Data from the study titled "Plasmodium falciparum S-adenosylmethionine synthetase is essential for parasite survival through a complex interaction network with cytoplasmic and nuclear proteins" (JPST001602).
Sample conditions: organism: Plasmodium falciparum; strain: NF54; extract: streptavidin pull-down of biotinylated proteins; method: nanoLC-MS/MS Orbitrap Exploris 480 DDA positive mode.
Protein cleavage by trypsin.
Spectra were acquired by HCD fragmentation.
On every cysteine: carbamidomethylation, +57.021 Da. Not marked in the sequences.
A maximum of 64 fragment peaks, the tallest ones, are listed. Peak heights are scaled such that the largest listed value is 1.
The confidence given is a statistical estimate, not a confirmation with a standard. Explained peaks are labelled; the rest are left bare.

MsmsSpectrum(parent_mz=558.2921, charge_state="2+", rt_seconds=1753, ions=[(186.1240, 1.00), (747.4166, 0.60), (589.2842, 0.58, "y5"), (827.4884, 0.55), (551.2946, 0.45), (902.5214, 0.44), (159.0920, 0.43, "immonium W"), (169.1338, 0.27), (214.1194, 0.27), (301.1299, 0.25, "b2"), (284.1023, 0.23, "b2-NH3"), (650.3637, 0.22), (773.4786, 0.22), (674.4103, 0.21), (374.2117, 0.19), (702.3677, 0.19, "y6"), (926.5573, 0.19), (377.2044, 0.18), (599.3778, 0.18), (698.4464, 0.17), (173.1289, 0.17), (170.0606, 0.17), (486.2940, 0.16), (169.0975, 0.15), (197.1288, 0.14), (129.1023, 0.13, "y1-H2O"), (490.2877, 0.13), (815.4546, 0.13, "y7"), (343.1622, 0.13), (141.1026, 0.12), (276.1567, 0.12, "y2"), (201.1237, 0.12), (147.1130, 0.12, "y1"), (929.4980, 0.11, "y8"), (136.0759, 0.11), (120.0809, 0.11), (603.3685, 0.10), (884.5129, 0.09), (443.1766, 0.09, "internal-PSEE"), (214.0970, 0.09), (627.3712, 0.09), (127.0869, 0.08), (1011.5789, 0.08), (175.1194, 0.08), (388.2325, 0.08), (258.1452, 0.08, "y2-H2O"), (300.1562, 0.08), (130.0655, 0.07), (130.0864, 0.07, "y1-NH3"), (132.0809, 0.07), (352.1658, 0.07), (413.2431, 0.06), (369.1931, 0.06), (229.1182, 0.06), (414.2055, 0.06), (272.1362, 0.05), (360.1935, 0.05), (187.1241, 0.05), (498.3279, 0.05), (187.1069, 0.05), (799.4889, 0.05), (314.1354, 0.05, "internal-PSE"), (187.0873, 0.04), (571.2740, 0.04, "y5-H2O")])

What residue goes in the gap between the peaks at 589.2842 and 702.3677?
A gap of 113.0835 fits leucine or isoleucine (L/I), residue mass 113.0841.

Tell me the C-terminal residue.
It is lysine (K).

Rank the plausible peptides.
WNILPSEEK
How sure: very strong
Also possible: -
Looks chimeric with: NVEVALLTEK (2+), giving b2 214.1194, b3 343.1622, y3 377.2044, y4 490.2877, y5 603.3685, y6 674.4103, y7 773.4786, y8 902.5214